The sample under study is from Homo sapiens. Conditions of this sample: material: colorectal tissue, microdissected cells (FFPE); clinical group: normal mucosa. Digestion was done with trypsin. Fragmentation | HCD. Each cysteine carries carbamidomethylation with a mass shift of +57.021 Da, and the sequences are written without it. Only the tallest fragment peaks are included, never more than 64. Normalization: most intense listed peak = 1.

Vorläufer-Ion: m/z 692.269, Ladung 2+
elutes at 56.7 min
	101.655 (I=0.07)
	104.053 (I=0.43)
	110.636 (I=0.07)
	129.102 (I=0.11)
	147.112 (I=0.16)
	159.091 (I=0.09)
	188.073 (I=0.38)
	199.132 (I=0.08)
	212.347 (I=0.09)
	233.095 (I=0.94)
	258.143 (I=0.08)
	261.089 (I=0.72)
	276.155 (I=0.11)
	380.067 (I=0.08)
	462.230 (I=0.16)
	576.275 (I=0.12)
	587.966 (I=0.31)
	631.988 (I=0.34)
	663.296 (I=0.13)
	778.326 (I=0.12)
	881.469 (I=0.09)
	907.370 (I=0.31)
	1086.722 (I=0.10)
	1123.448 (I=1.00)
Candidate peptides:
1) MESEEDSNWEK | 99%
Chemical formula: C56H82N14O25S
Calculated monoisotopic mass: 1382.5296 Da
Matched intensity: 74%
From protein: Golgi phosphoprotein 3-like (GOLPH3L, Q9H4A5)
Location: 21-31
Species: Homo sapiens
Measured neutral mass: 1382.523 Da
Stretches of unproven order: M1-E2, S3-E4
Peak annotations: 104.053 = imm M, 129.102 = y1-H2O+, 147.112 = y1+, 159.091 = imm W, 233.095 = a2+, 258.143 = y2-H2O+, 261.089 = b2+, 276.155 = y2+, 462.230 = y3+, 576.275 = y4+, 663.296 = y5+, 778.326 = y6+, 907.370 = y7+, 1123.448 = y9+